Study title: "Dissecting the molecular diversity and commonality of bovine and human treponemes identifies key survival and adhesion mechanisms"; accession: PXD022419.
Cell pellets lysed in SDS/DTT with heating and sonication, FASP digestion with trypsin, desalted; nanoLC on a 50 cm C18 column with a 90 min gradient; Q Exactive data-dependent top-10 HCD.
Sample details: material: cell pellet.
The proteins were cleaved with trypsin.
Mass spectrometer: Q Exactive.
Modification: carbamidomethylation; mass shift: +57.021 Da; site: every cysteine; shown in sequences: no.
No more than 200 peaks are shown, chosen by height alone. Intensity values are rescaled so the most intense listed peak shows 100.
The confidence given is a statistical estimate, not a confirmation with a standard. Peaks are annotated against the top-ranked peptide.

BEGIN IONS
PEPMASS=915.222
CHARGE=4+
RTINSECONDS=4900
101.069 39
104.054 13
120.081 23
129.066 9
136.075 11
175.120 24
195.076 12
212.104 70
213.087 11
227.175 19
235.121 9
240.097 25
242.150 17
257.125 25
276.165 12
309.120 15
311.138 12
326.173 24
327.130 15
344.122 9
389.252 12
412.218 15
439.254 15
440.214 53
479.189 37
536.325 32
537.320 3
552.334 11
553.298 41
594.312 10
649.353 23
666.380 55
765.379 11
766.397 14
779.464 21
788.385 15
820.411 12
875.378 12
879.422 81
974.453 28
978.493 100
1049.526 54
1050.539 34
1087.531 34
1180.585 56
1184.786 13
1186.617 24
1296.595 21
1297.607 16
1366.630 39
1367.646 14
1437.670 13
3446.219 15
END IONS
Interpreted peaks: Q immonium 101.069 | M immonium 104.054 | F immonium 120.081 | y1 175.120 | b2-17 195.076 | b2 212.104 | internal PD 213.087 | internal IL 227.175 | internal IQ 242.150 | internal QQ 257.125 | y2 276.165 | b3-18 309.120 | y5^2+ 326.173 | b3 327.130 | y3 389.252 | a4 412.218 | internal PDIL 439.254 | b4 440.214 | internal PHED 479.189 | y4 536.325 | internal PDILL 552.334 | b5 553.298 | b6-17 649.353 | b6 666.380 | y6 765.379 | b7 779.464 | b15^2+ 820.411 | y7 879.422 | y8 978.493 | y9 1049.526 | y9 iso1 1050.539 | y10 1180.585 | y12 1366.630 | y13 1437.670
First choice: NPDILLLVGEPHEDPLVIQQAADMAVNNDFITR - 0.99
Modified residues: none; Elemental formula: C161H257N43O52S; Share of listed intensity explained: 78%; Bond coverage: 19 of 32; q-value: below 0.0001; Protein: DUF3798 domain-containing protein (FUT82_04205, A0A0B7GZD5); Residues whose order the peaks leave open: N1-P2, V8-P15, L16-Q20, A22-D23